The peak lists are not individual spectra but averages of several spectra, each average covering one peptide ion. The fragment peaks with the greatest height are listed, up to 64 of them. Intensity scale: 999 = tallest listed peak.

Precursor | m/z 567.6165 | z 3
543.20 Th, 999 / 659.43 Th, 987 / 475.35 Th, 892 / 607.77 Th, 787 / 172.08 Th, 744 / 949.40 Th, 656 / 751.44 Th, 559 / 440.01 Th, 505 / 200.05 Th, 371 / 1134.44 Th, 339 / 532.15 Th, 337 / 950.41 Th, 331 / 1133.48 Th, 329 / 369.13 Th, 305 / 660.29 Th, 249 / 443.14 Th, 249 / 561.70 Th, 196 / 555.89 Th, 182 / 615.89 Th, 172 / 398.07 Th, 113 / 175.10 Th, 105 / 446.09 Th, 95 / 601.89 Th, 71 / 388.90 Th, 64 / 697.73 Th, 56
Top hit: QAPSPSPSPATHPQGNK
Estimated probability: 0.90
Modifications: none | Explained intensity: 69% | Bonds covered: 6 of 16 | Order taken from the database: Q1-A2, P3-S4, P5-S6, P7-S8, P9-H12, Q14-K17
Fragment ions:
m/z 446.09: y4
m/z 543.20: y5 +P
m/z 949.40: y9
m/z 475.35: y9++
m/z 1133.48: y11 +PS
m/z 659.43: y13++ +PS
m/z 440.01: y13+++
m/z 751.44: y15++ +PS
m/z 200.05: b2 +QA
m/z 601.89: y12-H2O++
m/z 172.08: a2
m/z 561.70: precursor-H2O+++
m/z 950.41: y9 M+1

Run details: This one is from Zea mays. The peptide ions were fragmented by HCD. The fragment scans are low resolution (about ±0.5 m/z).